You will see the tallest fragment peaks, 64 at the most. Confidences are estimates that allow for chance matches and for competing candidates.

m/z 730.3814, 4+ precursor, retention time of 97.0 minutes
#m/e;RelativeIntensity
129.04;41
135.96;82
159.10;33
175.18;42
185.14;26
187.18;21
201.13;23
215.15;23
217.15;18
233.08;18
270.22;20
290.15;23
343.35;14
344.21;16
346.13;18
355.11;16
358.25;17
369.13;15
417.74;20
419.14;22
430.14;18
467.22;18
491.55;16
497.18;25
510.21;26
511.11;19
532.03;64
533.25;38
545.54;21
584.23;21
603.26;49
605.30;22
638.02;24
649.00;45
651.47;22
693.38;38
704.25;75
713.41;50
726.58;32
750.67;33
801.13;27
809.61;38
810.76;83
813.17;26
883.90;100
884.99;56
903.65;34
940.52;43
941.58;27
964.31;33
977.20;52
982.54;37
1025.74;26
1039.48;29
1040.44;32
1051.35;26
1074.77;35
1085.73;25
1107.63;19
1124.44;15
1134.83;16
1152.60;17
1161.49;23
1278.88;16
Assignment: DKWLNPDGLIFPDRATLYVTAIEDR [firm, 98%]
Modified residues: none
Calculated monoisotopic mass: 2917.4974 Da
Cleavages seen: 12 of 24
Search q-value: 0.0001
Observed mass: 2917.496 Da
Order not fixed by the main ion series: D1-W3, L4-D7, G8-L9, P12-L17, Y18-V19
Labelled peaks:
- 883.90: y15^2
- 810.76: y14^2
- 135.96: imm. Y
- 704.25: y6
- 532.03: y4
- 977.20: b17^2
- 603.26: y5
- 940.52: y16^2
- 175.18: y1
- 159.10: imm. W
- 1039.48: b9
- 1025.74: y18^2
- 290.15: y2
- 419.14: y3
- 430.14: b3
- 1152.60: b10

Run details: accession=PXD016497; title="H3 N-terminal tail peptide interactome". This sample is of Xenopus laevis origin. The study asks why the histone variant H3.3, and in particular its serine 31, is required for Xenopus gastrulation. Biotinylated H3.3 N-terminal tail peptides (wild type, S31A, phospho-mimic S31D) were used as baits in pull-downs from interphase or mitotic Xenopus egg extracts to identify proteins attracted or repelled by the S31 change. Conditions of this sample: material: egg extract; extract: biotinylated H3.3 N-terminal tail peptide pull-down, streptavidin beads. The digestion used trypsin. The mass spectrometer used was Orbitrap Fusion, with HCD as the fragmentation method. Fragments were measured at unit resolution, so match them within 0.5 m/z.